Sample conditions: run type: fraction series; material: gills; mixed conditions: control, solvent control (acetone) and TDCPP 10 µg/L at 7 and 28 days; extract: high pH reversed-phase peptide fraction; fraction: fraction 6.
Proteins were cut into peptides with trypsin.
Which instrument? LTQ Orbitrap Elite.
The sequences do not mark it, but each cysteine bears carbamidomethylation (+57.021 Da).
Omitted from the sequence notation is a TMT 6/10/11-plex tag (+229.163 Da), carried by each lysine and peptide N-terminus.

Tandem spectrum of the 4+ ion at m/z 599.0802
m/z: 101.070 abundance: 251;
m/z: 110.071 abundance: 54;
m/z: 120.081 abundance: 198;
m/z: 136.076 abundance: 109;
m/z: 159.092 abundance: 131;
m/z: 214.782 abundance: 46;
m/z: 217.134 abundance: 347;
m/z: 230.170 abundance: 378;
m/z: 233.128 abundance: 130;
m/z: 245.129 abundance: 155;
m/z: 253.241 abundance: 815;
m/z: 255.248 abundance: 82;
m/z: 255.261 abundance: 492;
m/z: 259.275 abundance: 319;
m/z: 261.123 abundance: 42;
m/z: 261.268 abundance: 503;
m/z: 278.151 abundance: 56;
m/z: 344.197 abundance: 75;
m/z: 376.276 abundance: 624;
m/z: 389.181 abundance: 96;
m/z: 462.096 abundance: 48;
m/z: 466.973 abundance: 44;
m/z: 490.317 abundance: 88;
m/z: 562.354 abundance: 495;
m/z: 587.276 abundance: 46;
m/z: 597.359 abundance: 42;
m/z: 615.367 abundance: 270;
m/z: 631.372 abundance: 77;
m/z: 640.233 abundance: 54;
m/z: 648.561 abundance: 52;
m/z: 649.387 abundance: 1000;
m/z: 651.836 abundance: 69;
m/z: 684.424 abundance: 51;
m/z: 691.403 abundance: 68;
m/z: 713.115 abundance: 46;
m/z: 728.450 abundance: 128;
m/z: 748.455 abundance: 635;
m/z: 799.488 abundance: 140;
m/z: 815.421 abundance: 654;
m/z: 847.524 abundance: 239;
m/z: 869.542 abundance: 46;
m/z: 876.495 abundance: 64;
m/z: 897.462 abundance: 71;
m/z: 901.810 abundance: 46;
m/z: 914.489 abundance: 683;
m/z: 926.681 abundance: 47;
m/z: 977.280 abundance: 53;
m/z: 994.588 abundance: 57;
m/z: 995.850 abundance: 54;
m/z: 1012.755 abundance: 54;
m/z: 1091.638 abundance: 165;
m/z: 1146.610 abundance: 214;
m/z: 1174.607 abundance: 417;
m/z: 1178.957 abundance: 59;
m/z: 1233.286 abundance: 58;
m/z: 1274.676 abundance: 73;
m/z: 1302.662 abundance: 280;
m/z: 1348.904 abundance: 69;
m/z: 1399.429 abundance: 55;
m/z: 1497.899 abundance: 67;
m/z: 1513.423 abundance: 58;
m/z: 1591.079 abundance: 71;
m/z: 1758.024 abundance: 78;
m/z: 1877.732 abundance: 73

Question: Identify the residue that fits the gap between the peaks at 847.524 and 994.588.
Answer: The step is 147.064; phenylalanine (F) has residue mass 147.068 and matches it.

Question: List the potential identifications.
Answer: RGQEDVPYQPFVVSWK [0.99]

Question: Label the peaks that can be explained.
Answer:
101.070: imm. Q
120.081: imm. F
136.076: imm. Y
159.092: imm. W
217.134: int(PF-CO)
230.170: whole tag
233.128: int(PY-CO)
245.129: int(PF)
261.123: int(PY)
344.197: int(PFV)
376.276: y1
389.181: int(PYQ)
562.354: y2
631.372: y3-H2O
649.387: y3
651.836: b9 2+
748.455: y4
815.421: b5
847.524: y5
897.462: b6-NH3
914.489: b6
994.588: y6
1091.638: y7
1146.610: a8
1174.607: b8
1274.676: a9
1302.662: b9